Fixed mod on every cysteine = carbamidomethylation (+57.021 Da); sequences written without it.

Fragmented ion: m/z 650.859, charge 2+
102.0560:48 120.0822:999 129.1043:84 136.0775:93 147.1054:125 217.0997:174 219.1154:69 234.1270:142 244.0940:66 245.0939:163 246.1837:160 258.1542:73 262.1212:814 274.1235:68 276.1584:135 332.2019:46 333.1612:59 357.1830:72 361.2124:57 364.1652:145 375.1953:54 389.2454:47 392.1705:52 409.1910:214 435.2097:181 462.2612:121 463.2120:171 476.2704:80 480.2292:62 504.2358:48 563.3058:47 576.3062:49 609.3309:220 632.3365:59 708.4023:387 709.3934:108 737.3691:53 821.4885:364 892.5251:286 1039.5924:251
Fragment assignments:
* 246.1837 = y2
* 361.2124 = y3
* 462.2612 = y4
* 609.3309 = y5
* 708.4023 = y6
* 821.4885 = y7
* 892.5251 = y8
* 1039.5924 = y9
* 262.1212 = b2
* 409.1910 = b3
* 480.2292 = b4
* 129.1043 = y1-18
* 245.0939 = b2-17
* 234.1270 = a2
* 219.1154 = internal FA
* 332.2019 = internal FAI
* 333.1612 = internal NFA
* 120.0822 = immonium F
Candidates, best first:
* FNFAIVFTDVK, probability 99%
PTMs: none
Theoretical neutral mass: 1299.6863 Da
Matched intensity: 70%
Bonds covered: 8 of 10
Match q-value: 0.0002
Termini: one end was not made by the enzyme

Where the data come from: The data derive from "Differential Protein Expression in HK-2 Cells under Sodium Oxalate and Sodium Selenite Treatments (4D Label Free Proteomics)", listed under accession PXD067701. In terms of species, the sample is from Homo sapiens. Conditions of this sample: strain: HK-2; material: cells. The protease here was trypsin. MS2 spectra: HCD, acquired on Q Exactive.